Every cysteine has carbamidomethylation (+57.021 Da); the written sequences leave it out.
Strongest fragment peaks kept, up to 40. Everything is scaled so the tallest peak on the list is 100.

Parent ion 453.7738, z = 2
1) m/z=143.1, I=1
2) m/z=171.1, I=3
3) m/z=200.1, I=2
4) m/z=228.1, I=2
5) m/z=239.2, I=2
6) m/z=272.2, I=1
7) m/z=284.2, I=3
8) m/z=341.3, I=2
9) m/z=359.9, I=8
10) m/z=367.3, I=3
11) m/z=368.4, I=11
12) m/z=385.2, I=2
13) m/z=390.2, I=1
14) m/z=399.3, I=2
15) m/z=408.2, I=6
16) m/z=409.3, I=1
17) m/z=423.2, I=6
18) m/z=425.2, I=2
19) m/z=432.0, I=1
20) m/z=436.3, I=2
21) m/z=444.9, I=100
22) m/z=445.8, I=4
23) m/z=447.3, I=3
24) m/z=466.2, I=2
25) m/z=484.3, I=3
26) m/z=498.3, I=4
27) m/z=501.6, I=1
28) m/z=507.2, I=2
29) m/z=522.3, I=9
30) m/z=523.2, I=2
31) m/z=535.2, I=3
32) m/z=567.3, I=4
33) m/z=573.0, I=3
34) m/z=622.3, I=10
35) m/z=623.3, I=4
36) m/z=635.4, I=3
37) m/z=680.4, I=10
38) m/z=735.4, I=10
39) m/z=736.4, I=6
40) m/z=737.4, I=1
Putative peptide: LGTIVFTR
Match probability: 0.99
Alternatives: n/a
Modified residues: none
Chemical formula: C42H71N11O11
Error: -0.4 ppm
Bond coverage: 4 of 7
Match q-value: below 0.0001
Residues the ladder does not order: L1-G2, F6-R8
Interpreted peaks: {"a2+": 143.1, "b2+": 171.1, "b4-H2O+": 367.3, "b4+": 385.2, "y3+": 423.2, "parent-H2O++": 444.9, "b5-H2O+": 466.2, "b5+": 484.3, "y4+": 522.3, "y4+ iso1": 523.2, "y5+": 635.4}

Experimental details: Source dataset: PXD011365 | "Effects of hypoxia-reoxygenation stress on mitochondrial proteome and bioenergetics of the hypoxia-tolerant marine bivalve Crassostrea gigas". Material from Magallana gigas was analysed. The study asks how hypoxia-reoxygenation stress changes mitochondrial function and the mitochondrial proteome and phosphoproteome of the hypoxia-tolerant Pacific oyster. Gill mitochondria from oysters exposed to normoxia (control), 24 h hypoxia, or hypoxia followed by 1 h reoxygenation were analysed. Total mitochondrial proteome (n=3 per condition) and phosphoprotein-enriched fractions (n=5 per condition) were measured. Experimental condition: material: gill mitochondria; extract: phosphoprotein-enriched mitochondrial proteins. Proteins were subjected to digestion with trypsin. The fragment scans are low resolution (about ±0.5 m/z).